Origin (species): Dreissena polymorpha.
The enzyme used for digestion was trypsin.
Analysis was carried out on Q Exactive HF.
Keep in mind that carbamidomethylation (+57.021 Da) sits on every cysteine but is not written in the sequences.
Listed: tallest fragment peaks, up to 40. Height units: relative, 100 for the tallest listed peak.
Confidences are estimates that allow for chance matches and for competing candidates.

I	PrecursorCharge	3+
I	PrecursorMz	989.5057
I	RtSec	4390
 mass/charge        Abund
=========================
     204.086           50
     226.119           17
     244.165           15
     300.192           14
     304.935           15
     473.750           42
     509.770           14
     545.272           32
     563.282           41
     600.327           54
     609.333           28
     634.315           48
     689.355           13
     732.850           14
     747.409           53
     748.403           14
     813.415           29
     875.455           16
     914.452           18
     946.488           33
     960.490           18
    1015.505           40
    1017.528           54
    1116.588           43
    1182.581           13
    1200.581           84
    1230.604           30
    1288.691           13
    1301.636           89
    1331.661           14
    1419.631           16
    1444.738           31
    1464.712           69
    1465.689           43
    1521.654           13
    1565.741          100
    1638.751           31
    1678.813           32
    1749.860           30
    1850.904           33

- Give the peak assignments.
  m/z 813.415: y_7
m/z 914.452: y_8 +T
m/z 1015.505: y_9 +T
m/z 1200.581: y_11 +GQ
m/z 1301.636: y_12 +T
m/z 1464.712: y_13 +Y
m/z 732.850: y_13^2
m/z 1565.741: y_14 +T
m/z 1678.813: y_15 +I
m/z 1749.860: y_16 +A
m/z 1850.904: y_17 +T
m/z 563.282: b_5
m/z 634.315: b_6 +A
m/z 747.409: b_7 +I
m/z 875.455: b_8 +Q
m/z 946.488: b_9 +A
m/z 473.750: b_9^2
m/z 1017.528: b_10 +A
m/z 1116.588: b_11 +V
m/z 609.333: b_12^2 +T
m/z 1288.691: b_13 +A
m/z 1182.581: y_11-H2O
m/z 545.272: b_5-H2O
m/z 600.327: b_12-H2O^2

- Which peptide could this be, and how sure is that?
  FTDKAAIQAAVTAITYTGQTTHTDEAIK, probability 99%

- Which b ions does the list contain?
  b5, b6, b7, b8, b9, b10, b11, b12 and b13.

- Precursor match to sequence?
  The deviation from the calculated m/z of 989.5084 is -2.7 ppm.

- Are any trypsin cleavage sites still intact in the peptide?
  1 found, after K4.